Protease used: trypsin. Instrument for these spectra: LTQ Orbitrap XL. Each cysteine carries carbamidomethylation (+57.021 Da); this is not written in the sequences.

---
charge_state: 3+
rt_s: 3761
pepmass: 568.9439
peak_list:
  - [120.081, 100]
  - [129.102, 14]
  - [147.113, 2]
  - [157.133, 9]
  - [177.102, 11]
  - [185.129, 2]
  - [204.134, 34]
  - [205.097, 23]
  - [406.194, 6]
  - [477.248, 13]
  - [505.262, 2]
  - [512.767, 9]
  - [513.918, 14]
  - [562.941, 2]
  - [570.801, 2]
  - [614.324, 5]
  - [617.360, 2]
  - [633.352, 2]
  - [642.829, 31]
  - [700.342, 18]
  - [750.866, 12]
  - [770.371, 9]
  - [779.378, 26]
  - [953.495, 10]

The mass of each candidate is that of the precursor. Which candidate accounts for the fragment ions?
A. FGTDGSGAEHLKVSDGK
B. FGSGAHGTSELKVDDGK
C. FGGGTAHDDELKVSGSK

It is A, FGTDGSGAEHLKVSDGK.

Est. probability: 0.99
Peak assignments:
120.081	immonium F
204.134	y2
642.829	y13++
779.378	y16++
205.097	b2
700.342	y14++
129.102	y1-H2O
750.866	y15++
177.102	a2
770.371	y16-H2O++
406.194	y4
614.324	y12++
505.262	y5
570.801	y11++
562.941	p-H2O+++
633.352	y6
147.113	y1